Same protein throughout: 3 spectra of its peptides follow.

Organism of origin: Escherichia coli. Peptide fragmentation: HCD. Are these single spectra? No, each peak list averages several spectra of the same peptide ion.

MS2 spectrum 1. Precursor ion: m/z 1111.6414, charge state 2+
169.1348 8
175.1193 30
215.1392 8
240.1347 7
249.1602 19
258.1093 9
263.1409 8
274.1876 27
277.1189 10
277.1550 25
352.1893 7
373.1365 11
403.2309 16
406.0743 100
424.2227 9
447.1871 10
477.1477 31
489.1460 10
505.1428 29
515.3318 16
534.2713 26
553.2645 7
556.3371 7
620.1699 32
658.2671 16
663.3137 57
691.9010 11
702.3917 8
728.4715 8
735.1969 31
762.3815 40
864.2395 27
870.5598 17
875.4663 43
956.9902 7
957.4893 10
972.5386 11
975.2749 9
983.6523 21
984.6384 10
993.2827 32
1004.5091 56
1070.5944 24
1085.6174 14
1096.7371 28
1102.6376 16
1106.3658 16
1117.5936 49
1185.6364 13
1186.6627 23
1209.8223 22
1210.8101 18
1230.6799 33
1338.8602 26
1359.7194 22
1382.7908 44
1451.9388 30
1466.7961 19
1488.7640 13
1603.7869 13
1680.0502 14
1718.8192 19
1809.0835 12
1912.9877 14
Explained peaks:
- 175.12: y1
- 1451.94: y13
- 1096.74: y10
- 274.19: y2
- 1338.86: y12
- 1209.82: y11
- 983.65: y9
- 1466.80: b13
- 1210.81: y11 isotope
- 870.56: y8
- 515.33: y5
- 658.27: b6
- 1102.64: precursor-H2O++
- 1680.05: y15
- 1809.08: y16
- 373.14: int(QED)
Candidate sequences:
- EGVQEDILEILLNLKGLAVR (confident, 99%)

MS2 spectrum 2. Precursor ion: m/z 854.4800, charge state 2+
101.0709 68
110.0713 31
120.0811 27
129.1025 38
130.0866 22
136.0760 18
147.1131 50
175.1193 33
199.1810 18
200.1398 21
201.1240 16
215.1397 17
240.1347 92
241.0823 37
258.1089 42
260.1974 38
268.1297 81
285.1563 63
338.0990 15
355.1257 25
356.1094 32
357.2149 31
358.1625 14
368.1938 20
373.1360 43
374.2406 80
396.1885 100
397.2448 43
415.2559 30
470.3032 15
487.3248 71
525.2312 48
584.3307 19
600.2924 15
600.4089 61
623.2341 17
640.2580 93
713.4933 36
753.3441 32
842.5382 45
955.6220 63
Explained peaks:
- 396.19: b4
- 640.26: b6
- 240.13: a3
- 268.13: b3
- 374.24: y3
- 487.32: y4
- 101.07: immonium Q
- 285.16: int(GVQ)
- 955.62: y8
- 600.41: y5
- 147.11: y1
- 525.23: b5
- 842.54: y7
- 373.14: int(QED)
- 258.11: int(QE)
- 129.10: y1-H2O
- 260.20: y2
- 713.49: y6
- 753.34: b7
- 357.21: y3-NH3
- 355.13: int(QED-H2O)
- 130.09: y1-NH3
- 368.19: a4
- 623.23: b6-NH3
- 470.30: y4-NH3
- 358.16: int(EDI)
Candidate sequences:
- E(pyro)GVQEDILEILLNLK (confident, 99%)

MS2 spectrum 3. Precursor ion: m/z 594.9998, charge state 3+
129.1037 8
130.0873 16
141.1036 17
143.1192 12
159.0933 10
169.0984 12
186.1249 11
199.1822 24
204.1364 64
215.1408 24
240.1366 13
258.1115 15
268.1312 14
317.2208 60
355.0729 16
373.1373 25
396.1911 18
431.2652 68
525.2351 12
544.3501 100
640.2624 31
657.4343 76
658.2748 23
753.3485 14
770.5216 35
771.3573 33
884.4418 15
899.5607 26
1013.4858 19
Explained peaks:
- 544.35: y5
- 657.43: y6
- 431.27: y4
- 204.14: y2
- 317.22: y3
- 770.52: y7
- 771.36: b7
- 640.26: b6-H2O
- 899.56: y8
- 373.14: int(QED)
- 658.27: b6
- 1013.49: b9
- 396.19: b4-H2O
- 884.44: b8
- 258.11: int(QE)
- 268.13: b3-H2O
- 753.35: b7-H2O
- 525.24: b5-H2O
- 186.12: y2-H2O
Candidate sequences:
- EGVQEDILEILLNLKG (confident, 99%)

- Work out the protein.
  DNA-directed RNA polymerase subunit alpha (rpoA, P0A7Z4).

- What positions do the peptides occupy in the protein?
  EGVQEDILEILLNLK (72-86), EGVQEDILEILLNLKG (72-87), EGVQEDILEILLNLKGLAVR (72-91).

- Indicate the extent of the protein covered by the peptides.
  20/329 residues (6%).